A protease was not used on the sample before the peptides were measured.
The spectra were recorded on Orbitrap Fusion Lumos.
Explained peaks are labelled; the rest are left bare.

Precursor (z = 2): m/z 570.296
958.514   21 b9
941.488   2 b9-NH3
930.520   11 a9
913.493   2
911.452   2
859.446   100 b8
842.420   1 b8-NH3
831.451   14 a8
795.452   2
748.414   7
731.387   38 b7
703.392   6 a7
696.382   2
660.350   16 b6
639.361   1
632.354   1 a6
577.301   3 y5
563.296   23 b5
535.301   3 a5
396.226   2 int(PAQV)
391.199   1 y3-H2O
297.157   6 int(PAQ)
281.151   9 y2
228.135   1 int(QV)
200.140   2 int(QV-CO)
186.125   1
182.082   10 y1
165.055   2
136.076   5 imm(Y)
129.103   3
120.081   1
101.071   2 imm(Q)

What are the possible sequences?
SRVGYPAQVY (almost certain, 99%)

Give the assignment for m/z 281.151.
Ion: y2. m/z: 281.151. Corresponds to the last 2 residues (VY), charge 1+.

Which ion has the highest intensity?
Peak at m/z 859.446, assigned b8: the first 8 residues (SRVGYPAQ), charge 1+.

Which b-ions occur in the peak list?
b5, b6, b7, b8 and b9.

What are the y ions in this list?
y1, y2 and y5.